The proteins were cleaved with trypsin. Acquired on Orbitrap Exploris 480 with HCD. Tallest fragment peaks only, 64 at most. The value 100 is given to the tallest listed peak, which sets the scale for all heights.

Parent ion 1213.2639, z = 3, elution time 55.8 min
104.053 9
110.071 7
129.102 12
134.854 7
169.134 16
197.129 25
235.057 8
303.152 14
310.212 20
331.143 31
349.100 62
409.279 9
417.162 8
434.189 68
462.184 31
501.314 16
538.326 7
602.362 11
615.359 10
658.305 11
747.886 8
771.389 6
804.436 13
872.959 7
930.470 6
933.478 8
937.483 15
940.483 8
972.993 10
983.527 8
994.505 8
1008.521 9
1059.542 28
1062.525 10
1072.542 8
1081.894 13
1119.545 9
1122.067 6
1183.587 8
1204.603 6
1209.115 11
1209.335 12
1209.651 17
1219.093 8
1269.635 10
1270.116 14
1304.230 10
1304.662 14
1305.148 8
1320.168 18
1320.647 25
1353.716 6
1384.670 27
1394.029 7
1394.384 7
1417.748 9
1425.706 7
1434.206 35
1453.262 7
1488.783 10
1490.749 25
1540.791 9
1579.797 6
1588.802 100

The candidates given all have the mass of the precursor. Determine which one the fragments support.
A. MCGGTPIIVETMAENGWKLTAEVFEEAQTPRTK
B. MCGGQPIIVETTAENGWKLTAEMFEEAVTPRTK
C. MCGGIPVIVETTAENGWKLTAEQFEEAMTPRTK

The answer is MCGGIPVIVETTAENGWKLTAEQFEEAMTPRTK, option C.

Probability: 99%
Annotation:
y4	501.31
y5	602.36
y7	804.44
y8	933.48
y9	1062.53
y16^2	940.48
y20^2	1183.59
y21^2	1219.09
y24^2	1384.67
y25^2	1434.21
y26^2	1490.75
y28^2	1588.80
b2	235.06
b4	349.10
b5	462.18
b7	658.31
b8	771.39
y1-H2O	129.10
y28-H2O^2	1579.80
a5	434.19
internal PV-CO	169.13
internal PV	197.13
internal IPV	310.21
internal CGGI	331.14
internal PVIV	409.28
internal PVIVE	538.33
imm(M)	104.05